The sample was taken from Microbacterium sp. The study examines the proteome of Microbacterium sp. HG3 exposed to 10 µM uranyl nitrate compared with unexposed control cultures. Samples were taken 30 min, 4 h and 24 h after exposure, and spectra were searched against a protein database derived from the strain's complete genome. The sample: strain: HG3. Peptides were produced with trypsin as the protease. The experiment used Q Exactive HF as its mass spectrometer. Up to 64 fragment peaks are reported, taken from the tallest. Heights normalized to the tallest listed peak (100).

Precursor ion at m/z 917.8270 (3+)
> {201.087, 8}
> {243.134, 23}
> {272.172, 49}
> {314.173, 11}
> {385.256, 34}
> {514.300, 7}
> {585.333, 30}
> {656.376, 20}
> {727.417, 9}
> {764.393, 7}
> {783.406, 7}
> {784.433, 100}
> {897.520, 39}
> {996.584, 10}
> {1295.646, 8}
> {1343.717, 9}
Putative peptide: EPIATGAAASLANGAIEAFVLGAAAELPR
P(correct): 0.90
Modified residues: none; Chemical formula: C122H199N33O39; Theoretical neutral mass: 2750.4603 Da; Explained intensity: 98%; Bond coverage: 11 of 28
Annotated peaks:
201.087: EA internal
243.134: IE internal
272.172: y2
314.173: AIE internal
385.256: y3
514.300: y4
585.333: y5
656.376: y6
727.417: y7
764.393: b9-H2O
784.433: y8
897.520: y9
996.584: y10
1295.646: b15
1343.717: y13